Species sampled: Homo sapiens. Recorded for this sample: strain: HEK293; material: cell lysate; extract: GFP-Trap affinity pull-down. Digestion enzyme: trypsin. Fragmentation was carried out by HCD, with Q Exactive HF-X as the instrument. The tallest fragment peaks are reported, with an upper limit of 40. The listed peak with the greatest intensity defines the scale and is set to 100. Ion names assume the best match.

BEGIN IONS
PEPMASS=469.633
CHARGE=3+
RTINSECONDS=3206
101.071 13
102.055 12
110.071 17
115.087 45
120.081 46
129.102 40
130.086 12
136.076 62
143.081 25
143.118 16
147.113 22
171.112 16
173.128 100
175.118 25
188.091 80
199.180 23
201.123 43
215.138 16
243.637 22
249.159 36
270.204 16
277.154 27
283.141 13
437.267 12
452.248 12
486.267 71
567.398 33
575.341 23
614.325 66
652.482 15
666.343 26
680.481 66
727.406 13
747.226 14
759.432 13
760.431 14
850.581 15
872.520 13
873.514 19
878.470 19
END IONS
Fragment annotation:
  147.113 y1 +K
  486.267 y5
  243.637 y5^2+
  614.325 y7 +GA
  727.406 y8 +L
  567.398 b5
  680.481 b6 +L
  850.581 b8 +LG
  129.102 y1-18
  130.086 y1-17
  652.482 a6
  283.141 internal APN
First choice: VLRVVLLGAPNAGK, probability 90%
Modifications: none | Formula: C64H115N19O16 | Bond coverage: 6 of 13 | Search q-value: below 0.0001 | Protein's organism: Homo sapiens | Observed mass: 1405.877 Da | Residues whose order the peaks leave open: V1-V5, P10-G13